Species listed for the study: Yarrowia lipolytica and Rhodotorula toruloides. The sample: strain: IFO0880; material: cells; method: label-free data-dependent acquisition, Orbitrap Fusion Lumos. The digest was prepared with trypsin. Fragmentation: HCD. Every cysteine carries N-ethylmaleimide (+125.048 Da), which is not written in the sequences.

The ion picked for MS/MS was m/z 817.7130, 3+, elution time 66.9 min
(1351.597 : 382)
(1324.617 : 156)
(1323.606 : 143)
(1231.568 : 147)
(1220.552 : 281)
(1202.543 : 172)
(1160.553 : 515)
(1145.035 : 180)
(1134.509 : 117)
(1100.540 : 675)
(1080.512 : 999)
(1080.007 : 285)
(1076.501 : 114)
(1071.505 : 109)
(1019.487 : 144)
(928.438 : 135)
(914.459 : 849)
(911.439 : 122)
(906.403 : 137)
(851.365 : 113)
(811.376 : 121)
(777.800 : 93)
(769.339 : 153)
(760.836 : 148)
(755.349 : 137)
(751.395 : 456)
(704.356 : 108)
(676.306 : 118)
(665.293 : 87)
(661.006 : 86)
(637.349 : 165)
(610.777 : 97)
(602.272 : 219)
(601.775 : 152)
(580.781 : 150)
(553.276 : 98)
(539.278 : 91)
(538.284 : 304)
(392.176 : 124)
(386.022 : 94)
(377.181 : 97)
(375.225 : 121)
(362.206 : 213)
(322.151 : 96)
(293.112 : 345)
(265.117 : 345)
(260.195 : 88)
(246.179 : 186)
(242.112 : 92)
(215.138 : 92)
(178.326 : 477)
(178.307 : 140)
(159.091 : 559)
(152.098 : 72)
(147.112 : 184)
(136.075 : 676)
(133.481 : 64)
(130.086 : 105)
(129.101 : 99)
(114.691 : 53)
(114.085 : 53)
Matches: {"YESERPSGLGGSMWYNVYEVK": "99%"}
Modified residues: none | Chemical formula: C110H159N27O35S | Monoisotopic mass: 2450.1213 Da | Precursor error: -1.7 ppm | Share of listed intensity explained: 62% | Bonds covered: 14 of 20 | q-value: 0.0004 | Order not fixed by the main ion series: Y1-E2, S3-R5, P6-G8, G11-S12
Fragment annotation:
129.101  y1-H2O
130.086  y1-NH3
136.075  imm. Y
147.112  y1
159.091  imm. W
242.112  int(PSG)
246.179  y2
265.117  a2
293.112  b2
375.225  y3
377.181  int(YNV)
538.284  y4
601.775  b12-H2O 2+
602.272  b12-NH3 2+
610.777  b12 2+
637.349  y5
665.293  b5
676.306  b13 2+
751.395  y6
760.836  b14-NH3 2+
769.339  b14 2+
906.403  b8
914.459  y7
1019.487  b9
1071.505  y19-NH3 2+
1076.501  b10
1080.007  y19 2+
1100.540  y8
1202.543  b12-H2O
1220.552  b12
1231.568  y9
1351.597  b13